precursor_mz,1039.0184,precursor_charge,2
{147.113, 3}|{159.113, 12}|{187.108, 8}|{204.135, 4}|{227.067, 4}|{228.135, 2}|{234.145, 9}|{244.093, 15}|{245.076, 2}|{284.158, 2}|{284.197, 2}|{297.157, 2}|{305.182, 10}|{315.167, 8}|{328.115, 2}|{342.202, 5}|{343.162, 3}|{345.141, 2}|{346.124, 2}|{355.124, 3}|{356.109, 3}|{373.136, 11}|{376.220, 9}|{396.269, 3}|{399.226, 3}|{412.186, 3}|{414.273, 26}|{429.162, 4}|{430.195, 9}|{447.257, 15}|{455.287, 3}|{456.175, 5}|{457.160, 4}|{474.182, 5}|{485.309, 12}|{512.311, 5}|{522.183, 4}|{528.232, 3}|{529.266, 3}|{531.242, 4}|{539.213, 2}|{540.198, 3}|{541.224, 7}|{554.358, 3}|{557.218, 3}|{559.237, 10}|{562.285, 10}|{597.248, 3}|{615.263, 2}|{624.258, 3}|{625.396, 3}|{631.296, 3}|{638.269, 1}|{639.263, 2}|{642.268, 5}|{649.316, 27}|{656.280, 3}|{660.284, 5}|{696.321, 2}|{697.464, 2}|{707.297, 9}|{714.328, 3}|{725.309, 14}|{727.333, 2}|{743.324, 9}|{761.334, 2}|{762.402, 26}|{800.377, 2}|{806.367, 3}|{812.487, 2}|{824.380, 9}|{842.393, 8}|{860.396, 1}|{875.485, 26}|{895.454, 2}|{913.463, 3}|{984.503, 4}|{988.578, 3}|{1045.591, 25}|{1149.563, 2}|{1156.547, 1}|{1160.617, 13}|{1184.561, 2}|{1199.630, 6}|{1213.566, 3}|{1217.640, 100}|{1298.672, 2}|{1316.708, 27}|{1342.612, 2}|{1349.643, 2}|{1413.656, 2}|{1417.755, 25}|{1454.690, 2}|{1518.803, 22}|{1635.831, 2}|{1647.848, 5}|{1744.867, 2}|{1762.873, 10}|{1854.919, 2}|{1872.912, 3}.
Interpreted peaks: y1 +K = 147.113, y2 +S = 234.145, y3 +A = 305.182, y4 +A = 376.220, y5 +A = 447.257, y6 +D = 562.285, y7 +S = 649.316, y8 +L = 762.402, y9 +I = 875.485, y10 +I = 988.578, y11 +G = 1045.591, y12 +D = 1160.617, y13 +G = 1217.640, y14 +V = 1316.708, y15 +T = 1417.755, y16 +T = 1518.803, y17 +E = 1647.848, y18 +D = 1762.873, b2 +SV = 187.108, b3 +Q = 315.167, b4 +D = 430.195, b5 +E = 559.237, b6 +T = 660.284, b7 +T = 761.334, b8 +V = 860.396, y13-H2O = 1199.630, y18-H2O = 1744.867, y19-H2O = 1872.912, b3-H2O = 297.157, b4-H2O = 412.186, b5-H2O = 541.224, b6-H2O = 642.268, b7-H2O = 743.324, b8-H2O = 842.393, a2 = 159.113, a5 = 531.242, int. DE-H2O = 227.067, int. VQ = 228.135, int. QD = 244.093, int. DE = 245.076, int. GII = 284.197, int. DET-H2O = 328.115, int. VQD = 343.162, int. SDAA = 345.141, int. DET = 346.124, int. QDE-H2O = 355.124, int. QDE = 373.136, int. DGII = 399.226, int. QDET = 474.182
Plausible peptides: {"SVQDETTVGDGIILSDAAASK": "99%"}
Modified residues: none
Calculated monoisotopic mass: 2076.0223 Da
Precursor error: -0.0 ppm
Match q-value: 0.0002
Order not shown by the fragments: S1-V2

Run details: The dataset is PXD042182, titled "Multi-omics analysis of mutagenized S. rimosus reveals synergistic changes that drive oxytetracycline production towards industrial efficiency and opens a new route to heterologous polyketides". Species: Streptomyces rimosus subsp. rimosus. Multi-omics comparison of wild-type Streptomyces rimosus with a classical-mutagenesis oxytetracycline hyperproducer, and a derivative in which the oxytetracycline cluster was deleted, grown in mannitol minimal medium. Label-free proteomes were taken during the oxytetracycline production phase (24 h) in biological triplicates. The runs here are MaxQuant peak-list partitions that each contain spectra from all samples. Sample details: material: cells. Enzyme used for proteolysis: trypsin. Analysis was carried out on Q Exactive HF. The software merged each recognised isotope cluster into one peak at charge 1.